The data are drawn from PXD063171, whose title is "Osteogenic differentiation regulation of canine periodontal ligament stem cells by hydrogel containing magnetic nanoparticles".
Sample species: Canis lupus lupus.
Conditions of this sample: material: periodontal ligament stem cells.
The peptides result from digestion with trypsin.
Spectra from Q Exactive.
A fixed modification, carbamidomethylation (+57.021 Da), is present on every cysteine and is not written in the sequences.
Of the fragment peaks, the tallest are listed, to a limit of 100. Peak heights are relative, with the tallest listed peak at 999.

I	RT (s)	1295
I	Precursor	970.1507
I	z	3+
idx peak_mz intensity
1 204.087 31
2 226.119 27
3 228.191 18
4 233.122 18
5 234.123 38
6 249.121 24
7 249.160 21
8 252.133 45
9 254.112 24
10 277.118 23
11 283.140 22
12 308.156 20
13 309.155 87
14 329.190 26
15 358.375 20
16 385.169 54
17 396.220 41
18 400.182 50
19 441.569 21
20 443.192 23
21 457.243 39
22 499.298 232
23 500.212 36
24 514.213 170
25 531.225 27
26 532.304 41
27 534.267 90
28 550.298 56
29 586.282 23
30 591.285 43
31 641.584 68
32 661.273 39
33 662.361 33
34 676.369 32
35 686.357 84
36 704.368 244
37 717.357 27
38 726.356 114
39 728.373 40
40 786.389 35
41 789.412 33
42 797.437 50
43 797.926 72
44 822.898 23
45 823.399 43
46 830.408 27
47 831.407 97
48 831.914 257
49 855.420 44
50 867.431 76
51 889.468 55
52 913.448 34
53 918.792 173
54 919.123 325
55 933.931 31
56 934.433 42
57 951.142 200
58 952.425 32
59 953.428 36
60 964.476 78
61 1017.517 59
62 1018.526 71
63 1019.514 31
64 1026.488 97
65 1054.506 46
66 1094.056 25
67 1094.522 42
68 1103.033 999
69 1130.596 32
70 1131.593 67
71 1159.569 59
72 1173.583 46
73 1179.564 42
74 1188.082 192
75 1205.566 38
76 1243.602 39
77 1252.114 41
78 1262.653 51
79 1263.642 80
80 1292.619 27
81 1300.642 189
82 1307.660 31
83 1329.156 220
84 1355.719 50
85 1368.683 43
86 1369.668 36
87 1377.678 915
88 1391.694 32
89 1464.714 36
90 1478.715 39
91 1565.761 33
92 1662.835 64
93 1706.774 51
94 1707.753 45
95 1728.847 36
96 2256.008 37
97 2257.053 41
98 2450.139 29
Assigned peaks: y(3) = 329.190, y(5) = 499.298, y(9) = 855.420, y(11) = 1026.488, y(15)²⁺ = 726.356, y(20)²⁺ = 933.931, y(23)²⁺ = 1054.506, y(24)²⁺ = 1103.033, y(25)²⁺ = 1159.569, y(26)²⁺ = 1188.082, y(27)²⁺ = 1252.114, y(28)²⁺ = 1300.642, y(29)²⁺ = 1329.156, y(30)²⁺ = 1377.678, y(30)³⁺ = 918.792, y(31)³⁺ = 951.142, b(3) = 252.133, b(4) = 309.155, b(6) = 534.267, b(7) = 591.285, b(8) = 704.368, b(27)²⁺ = 1205.566, y(24)-NH3²⁺ = 1094.522, y(26)-NH3²⁺ = 1179.564, y(27)-NH3²⁺ = 1243.602, y(30)-H2O²⁺ = 1368.683, b(3)-H2O = 234.123, b(8)-H2O = 686.357, b(28)-NH3 = 2450.139, precursor-NH3³⁺ = 964.476, int(PQ) = 226.119, int(GPQ) = 283.140, int(PQGL) = 396.220, int(PGPQGL) = 550.298, y(30)³⁺ isotope = 919.123, y(20)²⁺ isotope = 934.433
Suggested sequence: GPPGPQGLPGLAGTAGEPGRDGNPGSDGLPGR
ID confidence: 90%
Modified residues: none; Formula: C122H194N40O43; Error: +2.7 ppm; Matched intensity: 64%; Bonds covered: 15 of 31; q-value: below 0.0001; Protein match: Collagen type III alpha 1 chain (COL3A1, A0A8C0MYN9)